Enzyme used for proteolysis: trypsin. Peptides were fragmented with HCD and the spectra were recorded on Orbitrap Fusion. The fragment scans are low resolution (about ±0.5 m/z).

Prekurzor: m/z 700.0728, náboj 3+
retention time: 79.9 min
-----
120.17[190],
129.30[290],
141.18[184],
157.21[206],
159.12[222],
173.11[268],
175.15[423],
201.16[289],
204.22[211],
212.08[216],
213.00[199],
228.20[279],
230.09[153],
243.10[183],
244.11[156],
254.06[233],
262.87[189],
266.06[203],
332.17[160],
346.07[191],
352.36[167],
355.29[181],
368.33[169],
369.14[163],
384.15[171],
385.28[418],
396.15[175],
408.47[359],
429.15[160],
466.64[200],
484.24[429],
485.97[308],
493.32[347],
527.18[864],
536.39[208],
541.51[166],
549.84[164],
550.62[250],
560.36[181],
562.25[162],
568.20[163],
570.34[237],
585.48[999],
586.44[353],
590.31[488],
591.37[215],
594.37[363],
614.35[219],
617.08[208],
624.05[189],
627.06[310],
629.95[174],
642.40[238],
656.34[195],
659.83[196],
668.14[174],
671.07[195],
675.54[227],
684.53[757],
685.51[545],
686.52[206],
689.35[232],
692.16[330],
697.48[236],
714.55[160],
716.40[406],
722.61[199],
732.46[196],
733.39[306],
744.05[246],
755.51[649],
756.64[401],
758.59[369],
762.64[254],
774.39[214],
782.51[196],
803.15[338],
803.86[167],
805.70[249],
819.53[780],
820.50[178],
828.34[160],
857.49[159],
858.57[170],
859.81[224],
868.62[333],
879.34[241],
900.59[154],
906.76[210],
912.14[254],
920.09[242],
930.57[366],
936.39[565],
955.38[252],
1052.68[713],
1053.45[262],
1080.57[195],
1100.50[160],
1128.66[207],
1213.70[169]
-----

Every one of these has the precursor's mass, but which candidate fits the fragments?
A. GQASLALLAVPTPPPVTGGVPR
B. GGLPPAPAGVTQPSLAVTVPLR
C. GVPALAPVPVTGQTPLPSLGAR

GGLPPAPAGVTQPSLAVTVPLR, candidate B. The b and y ions that match come to 6 for A, 16 for B and 4 for C.

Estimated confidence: very high
Ions assigned: y1 175.15 | b3 228.20 | y3 385.28 | y4 484.24 | b6 493.32 | y5 585.48 | y5 M+1 586.44 | b7 590.31 | b7 M+1 591.37 | y6 684.53 | y7 755.51 | y7 M+1 756.64 | b19 2+ 857.49 | y8 868.62 | y19 2+ 936.39 | y10 1052.68